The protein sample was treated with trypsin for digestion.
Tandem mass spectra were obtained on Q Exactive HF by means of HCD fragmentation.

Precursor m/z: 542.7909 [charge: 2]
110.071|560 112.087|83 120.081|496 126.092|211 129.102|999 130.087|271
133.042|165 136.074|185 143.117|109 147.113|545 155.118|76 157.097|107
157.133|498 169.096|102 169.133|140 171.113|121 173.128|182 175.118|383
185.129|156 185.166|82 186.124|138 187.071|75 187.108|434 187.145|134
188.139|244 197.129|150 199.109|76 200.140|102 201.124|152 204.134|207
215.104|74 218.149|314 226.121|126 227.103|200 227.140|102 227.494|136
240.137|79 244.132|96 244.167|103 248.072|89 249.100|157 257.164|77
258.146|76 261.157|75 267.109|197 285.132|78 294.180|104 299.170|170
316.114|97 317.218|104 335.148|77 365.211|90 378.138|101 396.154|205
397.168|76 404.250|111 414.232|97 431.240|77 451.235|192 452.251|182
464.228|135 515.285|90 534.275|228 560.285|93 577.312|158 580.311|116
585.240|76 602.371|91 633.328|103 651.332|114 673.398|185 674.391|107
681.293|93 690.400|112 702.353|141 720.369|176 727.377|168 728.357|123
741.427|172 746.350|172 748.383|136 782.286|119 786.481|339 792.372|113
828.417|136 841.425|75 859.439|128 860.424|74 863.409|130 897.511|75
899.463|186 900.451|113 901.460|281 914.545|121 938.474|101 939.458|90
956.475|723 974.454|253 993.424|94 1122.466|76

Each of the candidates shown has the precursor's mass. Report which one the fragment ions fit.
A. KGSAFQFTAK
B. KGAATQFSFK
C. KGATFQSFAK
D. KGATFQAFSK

C: KGATFQSFAK.

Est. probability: 99%
Labelled peaks: immonium F (120.081); y1-H2O (129.102); y1-NH3 (130.087); y1 (147.113); b2-NH3 (169.096); b2 (186.124); y2-H2O (200.140); y2-NH3 (201.124); y2 (218.149); b3-NH3 (240.137); b3 (257.164); y4 (452.251); precursor-NH3(2+) (534.275); y5 (580.311); b6 (633.328); b7-H2O (702.353); b7 (720.369); y6 (727.377); y7 (828.417); y8 (899.463); b9 (938.474); y9-NH3 (939.458); y9 (956.475)